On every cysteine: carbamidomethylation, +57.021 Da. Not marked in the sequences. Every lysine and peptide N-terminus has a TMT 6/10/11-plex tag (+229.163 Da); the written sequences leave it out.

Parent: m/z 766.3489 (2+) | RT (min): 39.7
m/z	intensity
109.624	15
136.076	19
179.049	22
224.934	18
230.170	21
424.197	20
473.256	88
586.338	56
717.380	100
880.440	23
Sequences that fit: {"GADIMYSGTIDC": "good"}
Modified residues: only the fixed ones
Formula: C61[13C]4H103N14[15N]O23S2
Monoisotopic mass: 1530.6897 Da
Intensity explained: 86%
Bond coverage: 5 of 11
Organism: Danio rerio
Observed mass: 1530.683 Da
Peptide ends: one end was not made by the enzyme
Ion assignments:
m/z 179.049: y1
m/z 473.256: b3
m/z 586.338: b4
m/z 717.380: b5
m/z 880.440: b6
m/z 136.076: imm(Y)
m/z 230.170: tag ion

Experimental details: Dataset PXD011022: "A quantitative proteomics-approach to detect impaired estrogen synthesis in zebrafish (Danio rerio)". Taxonomy: Danio rerio. Recorded for this sample: material: liver; time: 21 days exposure. Cleavage enzyme: trypsin. Acquired on Q Exactive.